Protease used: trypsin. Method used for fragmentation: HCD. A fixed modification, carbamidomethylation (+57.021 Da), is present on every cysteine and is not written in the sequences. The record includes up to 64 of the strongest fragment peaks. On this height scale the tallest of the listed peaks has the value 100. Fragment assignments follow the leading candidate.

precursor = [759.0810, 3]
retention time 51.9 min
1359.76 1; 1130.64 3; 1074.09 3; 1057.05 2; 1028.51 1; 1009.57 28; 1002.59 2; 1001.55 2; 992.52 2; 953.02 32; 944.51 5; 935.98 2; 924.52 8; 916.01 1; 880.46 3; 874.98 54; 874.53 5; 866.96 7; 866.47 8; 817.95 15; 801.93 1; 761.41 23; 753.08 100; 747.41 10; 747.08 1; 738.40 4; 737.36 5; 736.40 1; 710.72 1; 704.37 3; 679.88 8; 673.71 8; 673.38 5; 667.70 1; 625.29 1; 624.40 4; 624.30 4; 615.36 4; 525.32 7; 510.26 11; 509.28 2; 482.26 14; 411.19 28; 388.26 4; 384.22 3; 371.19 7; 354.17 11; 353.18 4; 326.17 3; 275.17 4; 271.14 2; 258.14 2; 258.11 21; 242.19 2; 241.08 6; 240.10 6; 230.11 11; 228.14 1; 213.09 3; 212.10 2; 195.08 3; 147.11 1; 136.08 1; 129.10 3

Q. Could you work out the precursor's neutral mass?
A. Multiplying (m/z − 1.00728) by 3 gives a neutral mass of 2274.221 Da.

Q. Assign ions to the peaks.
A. 753.08 -> precursor-H2O^3+, 874.98 -> y14^2+, 953.02 -> y16^2+, 1009.57 -> y17^2+, 411.19 -> b4-NH3, 761.41 -> y12^2+, 258.11 -> b2, 817.95 -> y13^2+, 354.17 -> b3-NH3, 230.11 -> a2, 510.26 -> b5-NH3, 679.88 -> y11^2+, 924.52 -> y15^2+, 866.47 -> y14-NH3^2+, 673.71 -> y17^3+ isotope, 371.19 -> b3, 866.96 -> b15-H2O^2+, 525.32 -> y4, 241.08 -> b2-NH3, 240.10 -> b2-H2O, 673.38 -> y17^3+, 944.51 -> y16-NH3^2+, 874.53 -> y7, 353.18 -> b3-H2O, 388.26 -> y3, 275.17 -> y2, 615.36 -> y10^2+, 624.30 -> b6-NH3, 129.10 -> y1-H2O, 384.22 -> internal LGVN, 1074.09 -> y18^2+, 1130.64 -> y9, 1002.59 -> y8, 992.52 -> b17-NH3^2+, 271.14 -> internal GVN, 509.28 -> b5-H2O, 258.14 -> y2-NH3, 935.98 -> b16-NH3^2+, 147.11 -> y1, 736.40 -> b7-H2O, 1028.51 -> b9-H2O, 136.08 -> Imm-Y, 228.14 -> internal NL, 916.01 -> y15-NH3^2+

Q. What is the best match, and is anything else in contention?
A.
1. QELGVNLYEVQQHLVHLQK, probability 99%